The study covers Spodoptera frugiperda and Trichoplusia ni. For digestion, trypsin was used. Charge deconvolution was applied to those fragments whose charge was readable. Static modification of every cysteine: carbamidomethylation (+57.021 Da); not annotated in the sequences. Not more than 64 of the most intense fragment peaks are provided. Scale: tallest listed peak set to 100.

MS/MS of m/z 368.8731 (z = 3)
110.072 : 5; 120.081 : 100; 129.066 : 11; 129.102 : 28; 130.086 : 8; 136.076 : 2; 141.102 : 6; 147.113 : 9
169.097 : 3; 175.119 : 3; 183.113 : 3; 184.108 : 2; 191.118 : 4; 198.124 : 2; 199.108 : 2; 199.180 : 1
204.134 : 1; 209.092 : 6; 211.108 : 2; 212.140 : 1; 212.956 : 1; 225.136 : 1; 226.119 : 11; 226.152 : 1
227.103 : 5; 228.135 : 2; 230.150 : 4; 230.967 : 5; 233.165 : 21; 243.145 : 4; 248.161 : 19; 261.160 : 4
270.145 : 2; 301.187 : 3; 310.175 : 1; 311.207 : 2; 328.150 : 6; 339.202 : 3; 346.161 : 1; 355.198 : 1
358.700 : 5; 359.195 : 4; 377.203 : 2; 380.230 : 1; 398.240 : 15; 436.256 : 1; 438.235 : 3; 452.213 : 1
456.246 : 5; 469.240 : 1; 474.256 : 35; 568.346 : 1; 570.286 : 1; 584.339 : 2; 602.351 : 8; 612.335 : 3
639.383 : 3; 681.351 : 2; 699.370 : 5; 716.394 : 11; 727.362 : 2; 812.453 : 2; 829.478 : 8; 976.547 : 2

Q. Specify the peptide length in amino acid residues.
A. Length: 10 residues.

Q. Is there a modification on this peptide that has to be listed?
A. No modifications to list.

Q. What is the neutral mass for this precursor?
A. Evaluating 3 × (m/z − 1.00728) gives 1103.597 Da.

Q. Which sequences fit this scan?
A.
1. GAFLNKPETK (99%)

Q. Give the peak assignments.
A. 147.113 -> y1; 248.161 -> y2; 377.203 -> y3; 474.256 -> y4; 602.351 -> y5; 716.394 -> y6; 358.700 -> y6++; 829.478 -> y7; 976.547 -> y8; 129.066 -> b2; 129.102 -> y1-H2O; 130.086 -> y1-NH3; 230.150 -> y2-H2O; 359.195 -> y3-H2O; 456.246 -> y4-H2O; 584.339 -> y5-H2O; 699.370 -> y6-NH3; 812.453 -> y7-NH3; 199.108 -> int PE-CO; 209.092 -> int PE-H2O; 227.103 -> int PE; 228.135 -> int LN; 233.165 -> int FL-CO; 243.145 -> int NK; 261.160 -> int FL; 328.150 -> int PET; 355.198 -> int KPE; 469.240 -> int NKPE; 120.081 -> imm. F

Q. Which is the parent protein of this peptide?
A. Protein phosphatase 1B (LOC118275876, A0A2H1V8M8, Spodoptera frugiperda), residues 2 to 11; number of other genes with the same peptide: 1.